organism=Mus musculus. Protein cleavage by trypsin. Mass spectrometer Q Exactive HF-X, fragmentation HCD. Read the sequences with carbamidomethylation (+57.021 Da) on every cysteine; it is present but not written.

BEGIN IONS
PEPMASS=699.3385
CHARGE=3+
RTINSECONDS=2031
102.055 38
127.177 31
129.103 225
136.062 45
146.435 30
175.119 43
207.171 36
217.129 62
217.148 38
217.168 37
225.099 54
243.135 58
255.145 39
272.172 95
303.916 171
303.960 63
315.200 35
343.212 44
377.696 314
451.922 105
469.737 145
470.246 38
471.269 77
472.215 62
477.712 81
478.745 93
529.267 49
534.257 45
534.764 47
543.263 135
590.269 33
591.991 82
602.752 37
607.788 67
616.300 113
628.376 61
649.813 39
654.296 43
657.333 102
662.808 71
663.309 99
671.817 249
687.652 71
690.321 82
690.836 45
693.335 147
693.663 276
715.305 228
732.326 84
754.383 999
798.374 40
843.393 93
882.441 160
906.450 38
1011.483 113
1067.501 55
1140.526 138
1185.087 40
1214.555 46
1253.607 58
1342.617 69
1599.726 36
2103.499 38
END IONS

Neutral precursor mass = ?
Neutral mass: 2094.994 Da; formula: (m/z − 1.00728) × 3.

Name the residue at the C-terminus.
R, arginine.

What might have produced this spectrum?
ERADNEKLEEQPGEQAPR 0.99

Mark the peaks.
102.055: a1 | 175.119: y1 | 243.135: int LE | 255.145: y2-NH3 | 272.172: y2 | 343.212: y3 | 377.696: y7++ | 469.737: b8-H2O++ | 471.269: y4 | 472.215: b4 | 478.745: b8++ | 534.257: b9-H2O++ | 534.764: b9-H2O++ 13C | 543.263: b9++ | 607.788: b10++ | 657.333: y6 | 662.808: b11-H2O++ | 663.309: b11-NH3++ | 671.817: b11++ | 693.335: p-H2O+++ | 693.663: p-NH3+++ | 715.305: b6 | 754.383: y7 | 843.393: b7 | 882.441: y8 | 1011.483: y9 | 1067.501: b9-H2O | 1140.526: y10 | 1214.555: b10 | 1253.607: y11 | 1342.617: b11

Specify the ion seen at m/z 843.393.
It is b7 at m/z 843.393: the first 7 residues (ERADNEK), charge 1+.

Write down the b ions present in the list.
b4, b6, b7, b8, b9, b10 and b11.

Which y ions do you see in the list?
y1, y2, y3, y4, y6, y7, y8, y9, y10 and y11.